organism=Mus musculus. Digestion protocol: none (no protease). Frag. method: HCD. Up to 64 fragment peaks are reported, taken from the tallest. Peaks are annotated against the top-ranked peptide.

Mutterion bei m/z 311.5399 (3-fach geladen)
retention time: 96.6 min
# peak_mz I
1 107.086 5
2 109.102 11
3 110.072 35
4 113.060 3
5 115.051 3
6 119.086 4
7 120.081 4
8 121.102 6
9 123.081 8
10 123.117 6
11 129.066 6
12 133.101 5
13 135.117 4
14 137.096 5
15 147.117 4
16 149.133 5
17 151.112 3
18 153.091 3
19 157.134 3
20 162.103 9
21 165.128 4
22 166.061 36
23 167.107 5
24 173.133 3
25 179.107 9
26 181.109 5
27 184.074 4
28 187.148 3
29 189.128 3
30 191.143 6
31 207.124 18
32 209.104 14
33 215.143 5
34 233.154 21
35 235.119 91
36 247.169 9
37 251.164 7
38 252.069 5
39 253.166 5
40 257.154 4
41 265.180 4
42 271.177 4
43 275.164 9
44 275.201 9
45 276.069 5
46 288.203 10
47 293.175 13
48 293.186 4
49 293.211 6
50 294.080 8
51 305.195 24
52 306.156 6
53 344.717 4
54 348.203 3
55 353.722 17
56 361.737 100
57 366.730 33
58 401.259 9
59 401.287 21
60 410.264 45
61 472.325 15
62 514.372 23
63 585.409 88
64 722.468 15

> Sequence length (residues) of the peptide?
8 residues.

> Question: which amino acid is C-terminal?
The residue is leucine or isoleucine (L/I).

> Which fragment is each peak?
288.20 = y2 +RL; 401.29 = y3 +L; 514.37 = y4 +I; 585.41 = y5 +A; 293.21 = y5^2; 722.47 = y6 +H; 361.74 = y6^2; 410.26 = y7^2 +P; 348.20 = b3 +LPH; 401.26 = b7^2; 271.18 = y2-NH3; 181.11 = int HA-CO; 207.12 = int PH-CO; 209.10 = int HA; 235.12 = int PH; 306.16 = int PHA; 110.07 = imm. H

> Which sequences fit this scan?
LPHAILRL
ID confidence: 99%

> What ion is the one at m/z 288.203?
The peak at m/z 288.203 comes from y2, that is, the last 2 residues (RL), charge 1+.